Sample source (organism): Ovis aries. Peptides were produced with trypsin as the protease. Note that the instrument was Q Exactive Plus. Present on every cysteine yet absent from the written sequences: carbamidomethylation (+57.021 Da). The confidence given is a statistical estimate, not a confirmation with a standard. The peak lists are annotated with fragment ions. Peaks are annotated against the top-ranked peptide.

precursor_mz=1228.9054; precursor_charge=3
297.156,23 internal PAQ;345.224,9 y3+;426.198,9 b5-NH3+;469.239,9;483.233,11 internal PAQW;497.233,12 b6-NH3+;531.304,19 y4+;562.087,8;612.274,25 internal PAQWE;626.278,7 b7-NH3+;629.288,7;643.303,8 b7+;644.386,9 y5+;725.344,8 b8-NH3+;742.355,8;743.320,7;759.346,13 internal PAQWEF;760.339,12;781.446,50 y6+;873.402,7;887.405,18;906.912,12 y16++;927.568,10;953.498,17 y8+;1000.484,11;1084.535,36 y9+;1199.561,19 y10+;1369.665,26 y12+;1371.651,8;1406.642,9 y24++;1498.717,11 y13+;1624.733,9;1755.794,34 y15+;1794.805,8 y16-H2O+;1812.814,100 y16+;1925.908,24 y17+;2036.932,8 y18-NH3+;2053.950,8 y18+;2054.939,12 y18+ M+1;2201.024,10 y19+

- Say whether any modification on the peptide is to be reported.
  The answer is no.

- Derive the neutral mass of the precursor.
  3683.694 Da, found by subtracting 1.00728 from the m/z and multiplying the difference by 3.

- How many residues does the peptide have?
  It has 33 residues.

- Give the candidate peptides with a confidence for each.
  IGGTNAEVMPAQWEFQIGPCEGIDMGDHLWVAR - 0.99

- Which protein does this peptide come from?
  Glutamine synthetase (JEQ12_003927, A0A835ZZX4), residues 504 to 536; it is shared, with other genes numbering 2.